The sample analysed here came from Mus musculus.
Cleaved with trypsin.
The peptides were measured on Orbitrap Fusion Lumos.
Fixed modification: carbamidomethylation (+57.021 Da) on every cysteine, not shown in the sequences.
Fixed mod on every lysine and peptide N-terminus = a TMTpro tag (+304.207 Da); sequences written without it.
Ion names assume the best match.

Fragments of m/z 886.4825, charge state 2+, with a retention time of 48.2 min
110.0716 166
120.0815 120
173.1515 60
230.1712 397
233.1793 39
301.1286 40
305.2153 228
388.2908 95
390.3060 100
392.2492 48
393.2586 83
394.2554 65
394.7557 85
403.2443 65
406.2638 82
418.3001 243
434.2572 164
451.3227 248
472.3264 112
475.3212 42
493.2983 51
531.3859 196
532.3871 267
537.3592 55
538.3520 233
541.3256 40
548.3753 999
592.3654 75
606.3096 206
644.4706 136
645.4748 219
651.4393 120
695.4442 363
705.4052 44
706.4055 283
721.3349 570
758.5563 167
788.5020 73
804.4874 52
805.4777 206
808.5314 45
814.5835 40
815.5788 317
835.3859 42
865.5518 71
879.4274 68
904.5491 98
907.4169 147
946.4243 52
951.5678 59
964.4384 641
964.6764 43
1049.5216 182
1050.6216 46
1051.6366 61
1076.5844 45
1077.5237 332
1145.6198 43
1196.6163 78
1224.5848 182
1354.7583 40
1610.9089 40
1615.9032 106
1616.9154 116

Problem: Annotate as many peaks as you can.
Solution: 451.3227 y1, 548.3753 y2, 695.4442 y3, 808.5314 y4, 865.5518 y5, 1051.6366 y6, 434.2572 b1, 606.3096 b3, 721.3349 b4, 907.4169 b5, 964.4384 b6, 1077.5237 b7, 1224.5848 b8, 946.4243 b6-H2O, 406.2638 a1, 879.4274 a5, 1049.5216 a7, 120.0815 immonium F, 305.2153 whole tag

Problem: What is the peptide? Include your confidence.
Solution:
1) EGDDWGIFPK | 0.99
Another precursor seems to contribute: TSVNVVGDSFGAGIVYHLSK [z=3] - 493.2983 b2, 538.3520 y2, 592.3654 b3, 651.4393 y3, 706.4055 b4, 788.5020 y4, 805.4777 b5, 904.5491 b6, 951.5678 y5